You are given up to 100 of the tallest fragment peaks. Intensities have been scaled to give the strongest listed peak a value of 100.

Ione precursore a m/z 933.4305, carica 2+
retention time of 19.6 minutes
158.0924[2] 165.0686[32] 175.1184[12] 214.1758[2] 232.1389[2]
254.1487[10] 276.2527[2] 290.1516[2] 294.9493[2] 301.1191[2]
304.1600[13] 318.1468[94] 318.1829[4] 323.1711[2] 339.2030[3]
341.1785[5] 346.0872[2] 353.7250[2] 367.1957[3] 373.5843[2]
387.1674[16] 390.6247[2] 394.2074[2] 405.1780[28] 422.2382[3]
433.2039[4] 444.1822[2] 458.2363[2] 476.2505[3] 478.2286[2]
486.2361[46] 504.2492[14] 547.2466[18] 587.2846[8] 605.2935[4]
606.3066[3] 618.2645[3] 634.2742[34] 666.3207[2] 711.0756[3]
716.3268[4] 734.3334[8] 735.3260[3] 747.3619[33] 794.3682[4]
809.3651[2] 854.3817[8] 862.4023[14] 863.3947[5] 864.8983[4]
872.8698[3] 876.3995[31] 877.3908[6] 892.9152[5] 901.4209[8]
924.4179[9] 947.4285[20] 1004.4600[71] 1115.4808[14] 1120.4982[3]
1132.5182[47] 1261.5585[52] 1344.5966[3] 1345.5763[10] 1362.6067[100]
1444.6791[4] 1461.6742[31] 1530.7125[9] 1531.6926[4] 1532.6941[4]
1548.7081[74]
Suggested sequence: [+42.0106]-M[+15.9949]KSVTEQGAELSNEER (95%)
Modified residues: acetylation on the N-terminus and oxidation on M1
Calculated monoisotopic mass: 1864.8473 Da
Error: -0.4 ppm
Bonds covered: 13 of 15
Species: Homo sapiens
Precursor neutral mass: 1864.846 Da
Order not shown by the fragments: M1-K2, G8-A9
Peak labels:
y1	175.1184
y2	304.1600
y3	433.2039
y4	547.2466
y5	634.2742
y6	747.3619
y7	876.3995
y9	1004.4600
y10	1132.5182
y11	1261.5585
y12	1362.6067
y13	1461.6742
y14	1548.7081
b2	318.1468
b3	405.1780
b4	504.2492
b5	605.2935
b6	734.3334
y1-NH3	158.0924
y12-H2O	1344.5966
y12-NH3	1345.5763
y14-NH3	1531.6926
b2-CH4SO	254.1487
b2-NH3	301.1191
b3-CH4SO	341.1785
b3-H2O	387.1674
b4-H2O	486.2361
b5-H2O	587.2846
b6-H2O	716.3268
a2	290.1516
a4	476.2505
precursor-H2O^2	924.4179
y14-NH3 iso1	1532.6941

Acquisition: Sample species: Homo sapiens. Sample conditions: run type: fraction series; strain: Jurkat; material: cell lysate; extract: ubiquitinated peptides (COFRADIC enrichment); method: Q Exactive. The spectra were recorded with HCD fragmentation.